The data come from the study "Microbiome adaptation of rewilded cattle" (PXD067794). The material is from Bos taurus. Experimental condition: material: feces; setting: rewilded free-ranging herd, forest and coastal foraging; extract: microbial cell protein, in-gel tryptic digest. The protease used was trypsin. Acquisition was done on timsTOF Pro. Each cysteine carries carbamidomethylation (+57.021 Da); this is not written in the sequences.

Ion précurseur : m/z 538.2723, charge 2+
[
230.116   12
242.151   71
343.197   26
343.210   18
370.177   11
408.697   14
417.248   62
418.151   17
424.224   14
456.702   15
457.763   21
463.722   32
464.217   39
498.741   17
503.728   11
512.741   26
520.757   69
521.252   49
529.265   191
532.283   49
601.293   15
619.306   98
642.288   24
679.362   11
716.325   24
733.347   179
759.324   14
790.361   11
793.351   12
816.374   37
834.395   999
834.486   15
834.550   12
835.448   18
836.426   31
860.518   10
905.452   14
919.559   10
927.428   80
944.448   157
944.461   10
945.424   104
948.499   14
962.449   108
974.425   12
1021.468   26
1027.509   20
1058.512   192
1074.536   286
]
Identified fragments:
- y3, 417.25
- y4, 532.28
- y5, 619.31
- y6, 733.35
- y7, 834.40
- y8, 962.45
- b2, 242.15
- b3, 343.20
- y5-H2O, 601.29
- y6-NH3, 716.33
- y7-H2O, 816.37
- y7-H2O++, 408.70
- y8-H2O, 944.45
- y8-NH3, 945.42
- precursor-H2O++, 529.27
Possible identities:
- LQTNSDLER, probability 0.99
PTMs: none | Molecular formula: C43H74N14O18 | Theoretical neutral mass: 1074.5306 Da | Precursor error: -0.5 ppm | Intensity explained: 65% | Bond coverage: 6 of 8 | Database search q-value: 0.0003